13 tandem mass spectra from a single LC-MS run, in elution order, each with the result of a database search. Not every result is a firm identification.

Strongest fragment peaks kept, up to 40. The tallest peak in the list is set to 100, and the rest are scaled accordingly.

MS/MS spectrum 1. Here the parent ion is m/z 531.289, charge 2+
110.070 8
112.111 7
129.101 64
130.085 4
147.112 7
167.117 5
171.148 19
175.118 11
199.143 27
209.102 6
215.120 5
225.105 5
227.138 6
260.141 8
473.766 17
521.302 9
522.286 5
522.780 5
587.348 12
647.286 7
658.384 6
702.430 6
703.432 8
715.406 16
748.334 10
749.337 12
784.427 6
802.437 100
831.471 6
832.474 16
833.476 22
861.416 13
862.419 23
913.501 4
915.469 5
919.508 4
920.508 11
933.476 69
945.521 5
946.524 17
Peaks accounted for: 175.118 y1, 260.141 b2, 522.286 p-H2O^2, 522.780 p-NH3^2, 587.348 y5, 658.384 y6, 715.406 y7, 784.427 y8-H2O, 802.437 y8, 915.469 y9-H2O, 933.476 y9
Plausible peptides:
  KMSGAIGVE[Methyl]R (prob. 85%)
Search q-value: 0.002
Organism: Flavobacterium johnsoniae
Order taken from the database: I6-E9

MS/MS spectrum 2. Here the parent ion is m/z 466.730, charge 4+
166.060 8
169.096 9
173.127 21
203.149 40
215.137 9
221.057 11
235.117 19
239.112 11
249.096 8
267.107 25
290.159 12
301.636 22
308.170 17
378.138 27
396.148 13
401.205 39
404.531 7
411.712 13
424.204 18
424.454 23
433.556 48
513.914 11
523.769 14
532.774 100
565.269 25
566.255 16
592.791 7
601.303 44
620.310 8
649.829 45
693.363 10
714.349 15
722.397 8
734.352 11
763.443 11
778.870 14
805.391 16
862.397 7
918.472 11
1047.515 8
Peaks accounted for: 203.149 y1, 235.117 int. PH, 239.112 int. HE-CO, 249.096 int. HE-H2O, 267.107 int. HE, 290.159 b3-H2O, 308.170 b3, 378.138 int. HEE-H2O, 396.148 int. HEE, 401.205 y9^3, 411.712 y6^2, 424.204 y13^4, 424.454 y13^4 iso1, 433.556 y10^3, 523.769 y8-H2O^2, 532.774 y8^2, 565.269 y13^3, 566.255 b5, 592.791 y9-NH3^2, 601.303 y9^2, 620.310 y4-NH3, 649.829 y10^2, 714.349 y11^2, 734.352 y5-NH3, 778.870 y12^2, 805.391 y6-NH3, 918.472 y7-NH3, 1047.515 y8-NH3
Plausible peptides:
  GLHEEPHEIANYRDR[Dimethyl] (prob. 65%)
  GLHEEPHEIANYR[Dimethyl]DR (prob. 25%)
The doubt is over which residue is modified.
Organism: Flavobacterium johnsoniae

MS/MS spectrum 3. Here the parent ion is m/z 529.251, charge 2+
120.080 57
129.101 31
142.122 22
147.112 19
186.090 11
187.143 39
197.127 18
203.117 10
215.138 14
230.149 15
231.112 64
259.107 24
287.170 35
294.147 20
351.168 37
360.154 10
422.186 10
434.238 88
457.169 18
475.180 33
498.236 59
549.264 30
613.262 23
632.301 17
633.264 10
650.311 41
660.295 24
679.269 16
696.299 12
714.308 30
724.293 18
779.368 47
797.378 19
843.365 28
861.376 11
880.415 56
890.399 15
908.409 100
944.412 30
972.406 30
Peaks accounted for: 120.080 immonium F, 129.101 y1-H2O, 147.112 y1, 187.143 a2, 197.127 b2-H2O, 215.138 b2, 230.149 y2-CH4SO, 287.170 y3-CH4SO, 294.147 y2, 351.168 y3, 422.186 y7^2, 434.238 y4-CH4SO, 498.236 y4, 549.264 y5-CH4SO, 613.262 y5, 632.301 y6-CH4SO, 679.269 y6-NH3, 696.299 y6, 779.368 y7-CH4SO, 843.365 y7, 880.415 y8-CH4SO, 944.412 y8
Plausible peptides:
  ITFT[Dehydrated]DFGM[Oxidation]K (prob. 50%)
  IT[Dehydrated]FTDFGM[Oxidation]K (prob. 25%)
The doubt is over which residue is modified.

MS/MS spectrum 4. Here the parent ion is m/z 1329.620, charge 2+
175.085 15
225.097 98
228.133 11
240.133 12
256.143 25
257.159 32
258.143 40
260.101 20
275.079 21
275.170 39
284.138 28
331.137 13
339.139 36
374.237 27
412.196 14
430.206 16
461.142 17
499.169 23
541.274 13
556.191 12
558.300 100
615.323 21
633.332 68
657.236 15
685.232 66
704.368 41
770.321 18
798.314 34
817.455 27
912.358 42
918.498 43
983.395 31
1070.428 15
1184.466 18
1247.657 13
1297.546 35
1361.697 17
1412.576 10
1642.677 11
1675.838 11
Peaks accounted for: 225.097 b2, 228.133 int. LN, 257.159 y2-H2O, 258.143 y2-NH3, 260.101 int. GW[Oxidation], 275.079 int. NC[Carbamidomethyl], 275.170 y2, 331.137 int. AGW[Oxidation], 339.139 b3, 374.237 y3, 430.206 int. W[Oxidation]VQ, 461.142 int. NC[Carbamidomethyl]GE, 499.169 b4, 556.191 b5, 558.300 y4-H2O, 633.332 y5, 657.236 a6, 685.232 b6, 704.368 y6, 770.321 a7, 798.314 b7, 817.455 y7, 912.358 b8, 918.498 y8, 983.395 b9, 1070.428 b10, 1184.466 b11, 1247.657 y11, 1297.546 b12, 1361.697 y12
Plausible peptides:
  SHNC[Carbamidomethyl]GELNASNINTEVTLAGW[Oxidation]VQK (prob. 75%)

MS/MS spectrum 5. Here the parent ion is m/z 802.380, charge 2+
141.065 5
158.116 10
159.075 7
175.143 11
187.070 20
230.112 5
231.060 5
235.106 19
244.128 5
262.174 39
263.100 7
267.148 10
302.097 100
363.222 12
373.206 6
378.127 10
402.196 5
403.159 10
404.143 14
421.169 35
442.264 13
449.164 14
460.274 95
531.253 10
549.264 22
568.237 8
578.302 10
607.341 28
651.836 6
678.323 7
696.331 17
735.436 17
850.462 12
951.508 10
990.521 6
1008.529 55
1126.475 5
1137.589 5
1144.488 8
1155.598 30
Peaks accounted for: no ion series assigned
Plausible peptides: unknown

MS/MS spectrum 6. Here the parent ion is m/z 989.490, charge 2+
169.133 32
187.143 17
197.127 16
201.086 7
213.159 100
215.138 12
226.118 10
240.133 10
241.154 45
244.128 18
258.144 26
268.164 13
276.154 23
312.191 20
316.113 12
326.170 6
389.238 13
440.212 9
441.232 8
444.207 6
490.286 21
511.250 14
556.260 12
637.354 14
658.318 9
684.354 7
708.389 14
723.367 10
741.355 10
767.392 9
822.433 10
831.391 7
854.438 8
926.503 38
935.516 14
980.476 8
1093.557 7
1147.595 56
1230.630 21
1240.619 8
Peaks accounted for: 187.143 int. TI-CO, 197.127 int. TI-H2O, 201.086 int. AE, 213.159 a2, 215.138 int. TI, 241.154 b2, 244.128 int. DK, 258.144 y2-H2O, 276.154 y2, 312.191 b3, 316.113 int. AED, 326.170 int. PDL, 389.238 y3, 440.212 int. PDLN, 441.232 b4, 444.207 int. AEDK, 490.286 y4, 511.250 int. PDLNA, 556.260 b5, 637.354 y5, 658.318 int. PDLNAF, 684.354 b6, 708.389 y6, 767.392 b7-CH4SO, 822.433 y7, 831.391 b7, 935.516 y8, 1147.595 y10, 1230.630 y11-CH4SO
Plausible peptides:
  [Delta:H(2)C(2)]-TIAEDKM[Oxidation]PDLNAFTIEK (prob. 85%)
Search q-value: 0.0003
Organism: Flavobacterium johnsoniae
Order taken from the database: T1-I2, P8-D9, E16-K17

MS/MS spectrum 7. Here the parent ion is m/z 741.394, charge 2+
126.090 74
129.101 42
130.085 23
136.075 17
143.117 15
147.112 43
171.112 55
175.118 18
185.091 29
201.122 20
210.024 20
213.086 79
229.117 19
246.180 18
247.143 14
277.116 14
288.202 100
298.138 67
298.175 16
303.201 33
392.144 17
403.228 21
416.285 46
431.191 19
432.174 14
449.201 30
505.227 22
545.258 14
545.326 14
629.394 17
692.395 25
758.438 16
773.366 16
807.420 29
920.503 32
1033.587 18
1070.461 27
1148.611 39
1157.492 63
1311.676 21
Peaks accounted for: 129.101 y1-H2O, 130.085 y1-NH3, 136.075 immonium Y, 143.117 a1, 147.112 y1, 171.112 b1, 201.122 int. DI-CO, 229.117 int. DI, 246.180 y2, 277.116 int. FE, 303.201 y3, 392.144 int. DFE, 416.285 y4, 431.191 b3-H2O, 432.174 b3-NH3, 449.201 b3, 505.227 int. IDFE, 545.258 b4-NH3, 545.326 y5, 692.395 y6, 773.366 b6-NH3, 807.420 y7, 920.503 y8, 1033.587 y9, 1148.611 y10, 1311.676 y11
Plausible peptides:
  [Acetyl]-KYDIIDFELGVK (prob. 90%)
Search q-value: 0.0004
Organism: Flavobacterium johnsoniae
Order taken from the database: none

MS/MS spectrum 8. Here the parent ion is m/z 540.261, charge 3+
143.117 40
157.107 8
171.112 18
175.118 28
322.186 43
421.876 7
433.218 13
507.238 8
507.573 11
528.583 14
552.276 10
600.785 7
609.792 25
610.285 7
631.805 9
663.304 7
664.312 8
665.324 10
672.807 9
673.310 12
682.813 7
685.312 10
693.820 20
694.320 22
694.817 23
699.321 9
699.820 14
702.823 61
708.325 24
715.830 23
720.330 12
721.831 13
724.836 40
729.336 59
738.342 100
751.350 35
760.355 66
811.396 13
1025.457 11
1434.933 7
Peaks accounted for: 143.117 a2, 157.107 y1-H2O, 171.112 b2, 175.118 y1, 322.186 y2, 433.218 y3-H2O, 507.238 y13^3, 507.573 y13^3 iso1, 552.276 y4, 631.805 y10^2, 715.830 y12-H2O^2, 724.836 y12^2, 751.350 y13-H2O^2, 760.355 y13^2
Plausible peptides:
  VAGEVLIAFETEFR and a calcium ion in place of two protons (+37.947 Da), position not fixed by the fragments (prob. 40%)

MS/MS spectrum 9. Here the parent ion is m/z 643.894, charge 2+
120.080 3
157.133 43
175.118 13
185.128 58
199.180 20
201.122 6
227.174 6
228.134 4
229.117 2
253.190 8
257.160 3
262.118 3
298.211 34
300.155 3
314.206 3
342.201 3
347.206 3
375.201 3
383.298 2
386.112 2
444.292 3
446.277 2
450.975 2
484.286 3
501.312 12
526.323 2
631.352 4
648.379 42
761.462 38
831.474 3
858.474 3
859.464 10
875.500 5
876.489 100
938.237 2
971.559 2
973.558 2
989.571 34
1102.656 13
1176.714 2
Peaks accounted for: 120.080 immonium F, 157.133 a2, 175.118 y1, 185.128 b2, 199.180 int. IL-CO, 201.122 int. IN[Deamidated]-CO, 227.174 int. IL, 228.134 int. GGI, 229.117 int. IN[Deamidated], 257.160 y2-NH3, 262.118 int. FGG, 298.211 b3, 342.201 int. LIN[Deamidated], 375.201 int. IFGG, 444.292 y4, 484.286 y5-NH3, 501.312 y5, 526.323 b5, 631.352 y6-NH3, 648.379 y6, 761.462 y7, 859.464 y8-NH3, 876.489 y8, 989.571 y9, 1102.656 y10
Plausible peptides:
  AILIN[Deamidated]IFGGIVR (prob. 99%)
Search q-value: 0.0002
Organism: Flavobacterium johnsoniae
Order taken from the database: A1-I2, G9-V11

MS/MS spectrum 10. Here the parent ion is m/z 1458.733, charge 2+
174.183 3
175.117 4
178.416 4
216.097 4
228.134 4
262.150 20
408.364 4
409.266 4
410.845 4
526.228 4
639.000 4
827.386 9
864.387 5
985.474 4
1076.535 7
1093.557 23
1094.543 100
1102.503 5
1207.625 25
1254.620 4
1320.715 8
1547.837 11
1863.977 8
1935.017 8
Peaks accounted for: 175.117 y1, 216.097 b2, 228.134 int. GGL, 262.150 y2, 526.228 b4, 827.386 y7, 864.387 b7-NH3, 1076.535 y10-H2O, 1094.543 y10, 1207.625 y11, 1320.715 y12, 1547.837 y15, 1863.977 y18, 1935.017 y19
Plausible peptides:
  NTYFNQITASTQGGLIIPGIYSLSN[Deamidated]SR (prob. 90%)
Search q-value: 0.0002
Organism: Flavobacterium johnsoniae
Order taken from the database: N1-T2, Y3-F4, N5-T8, S10-Q12, G13-L15, P18-I20, Y21-N25

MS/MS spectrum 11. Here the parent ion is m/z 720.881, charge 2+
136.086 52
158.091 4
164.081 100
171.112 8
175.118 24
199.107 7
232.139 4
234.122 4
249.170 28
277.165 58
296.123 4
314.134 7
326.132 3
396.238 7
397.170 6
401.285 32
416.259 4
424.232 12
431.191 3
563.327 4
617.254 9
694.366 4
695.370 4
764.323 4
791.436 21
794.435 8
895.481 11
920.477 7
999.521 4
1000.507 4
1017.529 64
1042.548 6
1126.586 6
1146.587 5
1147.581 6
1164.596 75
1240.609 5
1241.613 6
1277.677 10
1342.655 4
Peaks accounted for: 136.086 a1, 158.091 y1-NH3, 164.081 b1, 175.118 y1, 249.170 a2, 277.165 b2, 396.238 a3, 401.285 y3, 424.232 b3, 431.191 int. FPEG, 617.254 int. PEGFAD, 791.436 y7, 920.477 y8, 999.521 y9-H2O, 1000.507 y9-NH3, 1017.529 y9, 1146.587 y10-H2O, 1147.581 y10-NH3, 1164.596 y10, 1277.677 y11
Plausible peptides:
  [Delta:H(2)C(2)]-HIFPEGFADLLR (prob. 85%)
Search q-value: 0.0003
Organism: Flavobacterium johnsoniae
Order taken from the database: G6-D9

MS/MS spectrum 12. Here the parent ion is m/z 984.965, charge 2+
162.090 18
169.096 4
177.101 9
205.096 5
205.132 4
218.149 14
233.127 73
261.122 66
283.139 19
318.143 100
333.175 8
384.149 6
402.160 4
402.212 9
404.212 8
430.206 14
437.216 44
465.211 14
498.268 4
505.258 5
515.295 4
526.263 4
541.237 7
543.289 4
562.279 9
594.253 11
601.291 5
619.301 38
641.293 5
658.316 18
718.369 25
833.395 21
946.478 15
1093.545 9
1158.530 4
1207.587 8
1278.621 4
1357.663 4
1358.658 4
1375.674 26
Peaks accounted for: 162.090 a1, 169.096 int. PA, 177.101 int. GF-CO, 205.096 int. GF, 218.149 y2, 233.127 a2, 261.122 b2, 283.139 int. PAN, 318.143 b3, 333.175 y3, 404.212 y4, 430.206 int. PANF, 437.216 a4, 465.211 b4, 505.258 y5, 543.289 int. PANFL, 562.279 y6, 594.253 b5, 601.291 y7-H2O, 619.301 y7, 658.316 int. PANFLD, 718.369 y8, 833.395 y9, 946.478 y10, 1093.545 y11, 1207.587 y12, 1278.621 y13, 1357.663 y14-H2O, 1358.658 y14-NH3, 1375.674 y14
Plausible peptides:
  [Delta:H(2)C(2)]-YAGFEPANFLDVGGTADAK (prob. 90%)
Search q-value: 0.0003
Organism: Flavobacterium johnsoniae
Order taken from the database: Y1-A2, A18-K19

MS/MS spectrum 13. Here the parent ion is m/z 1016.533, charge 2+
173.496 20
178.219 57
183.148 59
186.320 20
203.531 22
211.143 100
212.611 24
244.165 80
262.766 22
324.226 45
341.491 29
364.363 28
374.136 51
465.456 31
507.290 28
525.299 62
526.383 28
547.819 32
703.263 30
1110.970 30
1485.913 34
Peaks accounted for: 183.148 a2, 211.143 b2, 244.165 y2, 324.226 b3, 507.290 b5-H2O, 525.299 b5
Plausible peptides:
  [Delta:H(2)C(2)]-IALNSIDVLYDSMEVVPK (prob. 40%)

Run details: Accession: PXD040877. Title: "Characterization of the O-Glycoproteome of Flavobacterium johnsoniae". Species of origin: Flavobacterium johnsoniae UW101. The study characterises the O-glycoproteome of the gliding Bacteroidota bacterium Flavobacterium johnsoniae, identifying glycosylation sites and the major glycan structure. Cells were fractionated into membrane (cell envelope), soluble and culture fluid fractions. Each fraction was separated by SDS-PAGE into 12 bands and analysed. Sample details: strain: UW101; material: soluble fraction; extract: SDS-PAGE gel bands, trypsin digest. The peptides result from digestion with trypsin. Source instrument: Orbitrap Fusion Lumos.